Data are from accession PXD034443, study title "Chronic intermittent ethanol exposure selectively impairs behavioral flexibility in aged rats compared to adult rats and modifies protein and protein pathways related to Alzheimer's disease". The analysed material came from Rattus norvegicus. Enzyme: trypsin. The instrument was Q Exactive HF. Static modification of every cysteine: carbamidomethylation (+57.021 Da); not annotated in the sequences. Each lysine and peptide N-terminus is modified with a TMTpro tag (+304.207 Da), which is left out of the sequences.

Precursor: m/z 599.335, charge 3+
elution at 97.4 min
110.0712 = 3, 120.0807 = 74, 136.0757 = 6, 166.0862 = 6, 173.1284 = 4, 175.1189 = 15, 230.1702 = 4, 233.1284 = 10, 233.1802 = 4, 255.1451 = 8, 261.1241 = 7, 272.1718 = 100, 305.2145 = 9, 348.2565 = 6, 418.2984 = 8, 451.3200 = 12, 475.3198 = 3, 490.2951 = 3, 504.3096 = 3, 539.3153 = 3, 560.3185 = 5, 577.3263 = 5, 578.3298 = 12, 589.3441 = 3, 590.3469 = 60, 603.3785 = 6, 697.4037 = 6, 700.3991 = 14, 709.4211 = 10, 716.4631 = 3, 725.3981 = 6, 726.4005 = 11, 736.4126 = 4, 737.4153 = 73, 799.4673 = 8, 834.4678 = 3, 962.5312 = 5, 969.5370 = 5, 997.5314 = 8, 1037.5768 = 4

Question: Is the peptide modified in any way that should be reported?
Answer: No modification to report.

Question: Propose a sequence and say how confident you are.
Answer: LGDFPYVSILDPR [99%]

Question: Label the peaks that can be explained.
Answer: 175.1189 -> y1 | 272.1718 -> y2 | 700.3991 -> y6 | 799.4673 -> y7 | 962.5312 -> y8 | 418.2984 -> b1 | 475.3198 -> b2 | 590.3469 -> b3 | 737.4153 -> b4 | 834.4678 -> b5 | 997.5314 -> b6 | 255.1451 -> y2-NH3 | 709.4211 -> a4 | 969.5370 -> a6 | 233.1284 -> internal PY-CO | 261.1241 -> internal PY | 120.0807 -> imm F | 136.0757 -> imm Y | 305.2145 -> cleaved tag

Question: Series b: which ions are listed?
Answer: b1, b2, b3, b4, b5 and b6.

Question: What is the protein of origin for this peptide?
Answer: UBX domain-containing protein 7 (Ubxn7, A6IRS3), residues 223 to 235 (not unique: other genes encoding it, 1).

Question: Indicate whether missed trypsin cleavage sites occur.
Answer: Missed cleavages: none.